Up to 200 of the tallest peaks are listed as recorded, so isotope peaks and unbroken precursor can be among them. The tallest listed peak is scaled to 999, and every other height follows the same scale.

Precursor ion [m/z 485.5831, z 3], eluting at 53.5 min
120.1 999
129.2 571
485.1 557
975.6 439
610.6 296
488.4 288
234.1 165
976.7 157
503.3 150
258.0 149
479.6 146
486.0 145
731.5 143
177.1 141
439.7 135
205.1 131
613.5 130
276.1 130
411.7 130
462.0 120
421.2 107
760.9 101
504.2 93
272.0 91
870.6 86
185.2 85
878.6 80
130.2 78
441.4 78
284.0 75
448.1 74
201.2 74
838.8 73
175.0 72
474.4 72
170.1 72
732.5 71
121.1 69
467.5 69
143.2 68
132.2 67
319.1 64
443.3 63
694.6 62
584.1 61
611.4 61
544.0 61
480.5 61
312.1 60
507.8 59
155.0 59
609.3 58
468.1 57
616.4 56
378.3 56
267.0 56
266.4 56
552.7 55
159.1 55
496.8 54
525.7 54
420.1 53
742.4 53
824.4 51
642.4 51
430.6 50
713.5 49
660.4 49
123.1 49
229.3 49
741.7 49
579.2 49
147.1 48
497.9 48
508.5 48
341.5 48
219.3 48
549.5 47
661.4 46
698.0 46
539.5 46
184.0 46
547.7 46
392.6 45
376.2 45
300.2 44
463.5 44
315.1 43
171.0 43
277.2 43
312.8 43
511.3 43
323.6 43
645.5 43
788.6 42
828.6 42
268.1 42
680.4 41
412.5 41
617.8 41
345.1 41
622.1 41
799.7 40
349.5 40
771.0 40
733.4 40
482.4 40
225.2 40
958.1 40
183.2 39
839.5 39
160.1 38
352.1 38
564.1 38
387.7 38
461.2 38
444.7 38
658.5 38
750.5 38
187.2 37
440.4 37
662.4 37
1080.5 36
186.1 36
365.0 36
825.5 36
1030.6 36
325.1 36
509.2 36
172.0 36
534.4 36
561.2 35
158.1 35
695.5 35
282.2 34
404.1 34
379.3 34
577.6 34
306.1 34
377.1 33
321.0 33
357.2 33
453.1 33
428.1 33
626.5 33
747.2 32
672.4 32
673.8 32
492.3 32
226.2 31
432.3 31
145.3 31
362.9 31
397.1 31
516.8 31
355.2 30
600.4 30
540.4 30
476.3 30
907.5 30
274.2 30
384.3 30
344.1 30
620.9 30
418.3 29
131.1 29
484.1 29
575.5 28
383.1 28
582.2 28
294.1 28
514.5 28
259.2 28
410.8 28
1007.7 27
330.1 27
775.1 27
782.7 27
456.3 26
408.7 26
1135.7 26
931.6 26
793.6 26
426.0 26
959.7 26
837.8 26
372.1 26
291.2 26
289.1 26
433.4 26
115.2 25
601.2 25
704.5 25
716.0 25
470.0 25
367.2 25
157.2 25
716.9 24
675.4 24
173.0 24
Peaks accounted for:
120.1 → F immonium
129.2 → y_1-H2O
147.1 → y_1
177.1 → a_2
205.1 → b_2
234.1 → y_2
439.7 → y_8++
488.4 → y_9++
878.6 → y_8
975.6 → y_9
976.7 → y_9 iso1
Leading candidate: FGFKPPSDMTISK (prob. 99%)
PTMs: none
Theoretical neutral mass: 1453.7275 Da
Precursor mass error: -0.0 ppm
Matched intensity: 24%
Backbone bonds with an ion: 5 of 12
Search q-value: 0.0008
Residues the ladder does not order: F1-G2, F3-K4, P6-I11

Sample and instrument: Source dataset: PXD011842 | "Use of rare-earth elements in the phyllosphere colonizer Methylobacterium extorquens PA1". The sample under study is from Methylorubrum extorquens PA1. The sample: strain: PA1; material: bacterial cells; setting: in planta (Arabidopsis thaliana phyllosphere). The protease here was trypsin. These are HCD spectra acquired on Orbitrap Fusion. Low-resolution MS/MS; allow 0.5 m/z on fragment masses.